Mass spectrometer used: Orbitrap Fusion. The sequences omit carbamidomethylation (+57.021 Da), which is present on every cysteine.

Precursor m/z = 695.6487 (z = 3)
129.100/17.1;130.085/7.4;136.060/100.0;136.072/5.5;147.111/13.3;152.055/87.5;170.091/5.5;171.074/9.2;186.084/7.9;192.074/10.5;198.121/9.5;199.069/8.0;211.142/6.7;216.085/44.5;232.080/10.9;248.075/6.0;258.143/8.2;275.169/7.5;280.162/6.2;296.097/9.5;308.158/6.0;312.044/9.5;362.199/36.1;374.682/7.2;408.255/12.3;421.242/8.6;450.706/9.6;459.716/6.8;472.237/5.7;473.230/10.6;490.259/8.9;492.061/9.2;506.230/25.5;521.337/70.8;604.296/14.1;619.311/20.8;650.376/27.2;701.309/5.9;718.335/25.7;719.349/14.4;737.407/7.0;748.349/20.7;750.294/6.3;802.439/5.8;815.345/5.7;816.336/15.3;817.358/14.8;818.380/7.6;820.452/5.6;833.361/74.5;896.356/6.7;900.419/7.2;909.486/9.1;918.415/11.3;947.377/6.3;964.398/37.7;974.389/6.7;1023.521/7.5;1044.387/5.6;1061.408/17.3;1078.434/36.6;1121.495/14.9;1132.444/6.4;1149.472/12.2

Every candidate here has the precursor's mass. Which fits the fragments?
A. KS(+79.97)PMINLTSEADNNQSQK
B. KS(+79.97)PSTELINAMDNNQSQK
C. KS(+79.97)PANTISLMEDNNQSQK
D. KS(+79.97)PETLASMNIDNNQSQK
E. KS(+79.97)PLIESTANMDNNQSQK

Candidate E. Matched b and y ions per candidate: 8 for A, 11 for B, 8 for C, 8 for D and 16 for E.

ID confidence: 0.99
Ions assigned: y7 = 833.361, b5-H3PO4 = 521.337, y8 = 964.398, y9 = 1078.434, y3 = 362.199, b6-H3PO4 = 650.376, y6 = 718.335, b4 = 506.230, b5 = 619.311, b6 = 748.349, y9-NH3 = 1061.408, y1-H2O = 129.100, y7-NH3 = 816.336, b10 = 1121.495, b7-H2O = 817.358, y6+i = 719.349, y5 = 604.296, y1 = 147.111, b4-H3PO4 = 408.255, y10 = 1149.472, b8-H2O = 918.415, y4-NH3 = 473.230, b2 = 296.097, b2-H3PO4 = 198.121, b9-H3PO4 = 909.486, y4 = 490.259, y2-NH3 = 258.143, AN internal = 186.084, y2 = 275.169, b10-H3PO4 = 1023.521, y1-NH3 = 130.085, b6^2 = 374.682, b7-H3PO4 = 737.407, b8-H2O^2 = 459.716, PL internal = 211.142, y10-NH3 = 1132.444, y8-NH3 = 947.377, y6-NH3 = 701.309, y7-H2O = 815.345, y4-H2O = 472.237